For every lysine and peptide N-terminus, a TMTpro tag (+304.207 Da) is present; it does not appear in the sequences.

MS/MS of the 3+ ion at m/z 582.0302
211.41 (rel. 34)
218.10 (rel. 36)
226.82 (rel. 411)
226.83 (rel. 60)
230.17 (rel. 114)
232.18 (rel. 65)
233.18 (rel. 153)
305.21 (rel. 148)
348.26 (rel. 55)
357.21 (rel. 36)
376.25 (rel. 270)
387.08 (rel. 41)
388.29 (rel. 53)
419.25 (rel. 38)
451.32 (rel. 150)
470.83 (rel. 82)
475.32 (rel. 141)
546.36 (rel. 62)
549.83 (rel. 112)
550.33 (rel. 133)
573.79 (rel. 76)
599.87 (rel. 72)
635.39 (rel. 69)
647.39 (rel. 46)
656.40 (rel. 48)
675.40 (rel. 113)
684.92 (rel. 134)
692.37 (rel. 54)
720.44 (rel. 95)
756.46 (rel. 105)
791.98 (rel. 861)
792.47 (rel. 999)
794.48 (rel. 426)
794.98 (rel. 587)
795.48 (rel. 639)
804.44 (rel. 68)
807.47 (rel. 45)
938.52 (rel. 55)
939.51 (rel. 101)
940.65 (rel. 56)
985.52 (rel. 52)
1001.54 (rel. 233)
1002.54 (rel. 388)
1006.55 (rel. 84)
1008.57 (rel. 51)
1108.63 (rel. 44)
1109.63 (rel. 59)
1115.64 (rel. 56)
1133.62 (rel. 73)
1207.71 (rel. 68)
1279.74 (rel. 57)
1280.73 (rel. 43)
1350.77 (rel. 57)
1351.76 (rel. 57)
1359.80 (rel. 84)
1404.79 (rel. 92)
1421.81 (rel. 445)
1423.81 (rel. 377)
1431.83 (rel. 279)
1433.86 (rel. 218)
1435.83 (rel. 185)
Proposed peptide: AVAEEGKK
Estimated confidence: 90%
Molecular formula: C59[13C]21H137N13[15N]6O22
Calculated mass: 1743.0712 Da
Precursor mass error: -1.4 ppm
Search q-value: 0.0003
Protein: Disulfide interchange protein (Bd0789, Q6MPQ8)
Location: 67-74
Organism: Bdellovibrio bacteriovorus
Stretches of unproven order: G6-K7
Explained peaks:
451.32,y(1) +K
940.65,y(3) +GK
470.83,y(3)(2+)
599.87,y(5)(2+) +EE
635.39,y(6)(2+) +A
684.92,y(7)(2+) +V
376.25,b(1) +A
475.32,b(2) +V
546.36,b(3) +A
675.40,b(4) +E
804.44,b(5) +E
348.26,a(1)
305.21,cleaved tag

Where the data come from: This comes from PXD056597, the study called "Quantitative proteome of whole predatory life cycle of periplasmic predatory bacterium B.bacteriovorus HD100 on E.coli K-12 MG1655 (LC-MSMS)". The sample originates from Bdellovibrio bacteriovorus HD100. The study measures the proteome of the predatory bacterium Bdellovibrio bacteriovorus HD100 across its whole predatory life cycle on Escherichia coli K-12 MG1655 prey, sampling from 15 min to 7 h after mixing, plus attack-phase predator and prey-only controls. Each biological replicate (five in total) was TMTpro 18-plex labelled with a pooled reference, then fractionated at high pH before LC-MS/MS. Conditions of this sample: strain: HD100 and K-12 MG1655; material: cell pellet; genotype: wild type; medium: Ca/HEPES buffer. Digestion was done with trypsin. Instrument of acquisition: Orbitrap Fusion Lumos.